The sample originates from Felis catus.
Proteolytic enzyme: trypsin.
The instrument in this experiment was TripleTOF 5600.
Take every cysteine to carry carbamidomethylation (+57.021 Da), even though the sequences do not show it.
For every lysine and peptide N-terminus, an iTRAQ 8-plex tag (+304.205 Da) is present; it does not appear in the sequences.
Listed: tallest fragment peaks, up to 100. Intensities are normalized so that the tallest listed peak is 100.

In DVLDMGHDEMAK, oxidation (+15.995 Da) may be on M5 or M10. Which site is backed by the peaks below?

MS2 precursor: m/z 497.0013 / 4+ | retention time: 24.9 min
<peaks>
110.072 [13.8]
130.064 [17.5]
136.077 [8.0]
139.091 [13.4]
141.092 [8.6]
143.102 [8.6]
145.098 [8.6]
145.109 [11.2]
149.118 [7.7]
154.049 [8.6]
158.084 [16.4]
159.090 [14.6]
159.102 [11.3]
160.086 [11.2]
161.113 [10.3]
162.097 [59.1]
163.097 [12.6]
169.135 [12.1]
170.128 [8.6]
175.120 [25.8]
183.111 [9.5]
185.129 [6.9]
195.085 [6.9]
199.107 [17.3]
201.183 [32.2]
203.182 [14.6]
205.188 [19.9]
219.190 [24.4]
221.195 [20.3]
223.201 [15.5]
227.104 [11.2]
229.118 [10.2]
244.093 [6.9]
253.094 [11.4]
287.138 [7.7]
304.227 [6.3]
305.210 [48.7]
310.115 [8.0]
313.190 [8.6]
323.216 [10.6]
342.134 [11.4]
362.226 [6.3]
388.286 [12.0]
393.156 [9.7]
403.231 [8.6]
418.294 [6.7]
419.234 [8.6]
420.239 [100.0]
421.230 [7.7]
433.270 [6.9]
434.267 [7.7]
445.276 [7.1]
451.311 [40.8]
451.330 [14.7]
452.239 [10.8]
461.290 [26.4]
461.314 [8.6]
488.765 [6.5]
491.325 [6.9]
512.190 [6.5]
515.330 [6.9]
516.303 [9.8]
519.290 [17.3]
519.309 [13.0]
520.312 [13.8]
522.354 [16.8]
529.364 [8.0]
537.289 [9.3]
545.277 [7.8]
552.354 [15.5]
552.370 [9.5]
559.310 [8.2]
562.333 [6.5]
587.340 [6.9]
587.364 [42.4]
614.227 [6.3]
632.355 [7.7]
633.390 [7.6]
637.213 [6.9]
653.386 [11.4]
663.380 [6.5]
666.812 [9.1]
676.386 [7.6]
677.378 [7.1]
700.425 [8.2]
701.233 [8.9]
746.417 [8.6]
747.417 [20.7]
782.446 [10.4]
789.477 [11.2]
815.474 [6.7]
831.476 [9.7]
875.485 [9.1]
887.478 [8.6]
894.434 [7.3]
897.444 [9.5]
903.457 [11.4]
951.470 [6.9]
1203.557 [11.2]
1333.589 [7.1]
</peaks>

Modification at M5 explains y3+ at 653.386, y4+ at 782.446 and b8+ at 1203.557; modification at M10 does not. Site: M5. Peptide: DVLDM[+15.9949]GHDEMAK.

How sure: 98%
Peak identities:
- 110.072: Imm-H
- 305.210: tag ion
- 420.239: b1+
- 451.311: y1+
- 519.309: b2+
- 522.354: y2+
- 653.386: y3+
- 666.812: b9++
- 747.417: b4+
- 782.446: y4+
- 887.478: b6-CH4SO+
- 951.470: b6+
- 1203.557: b8+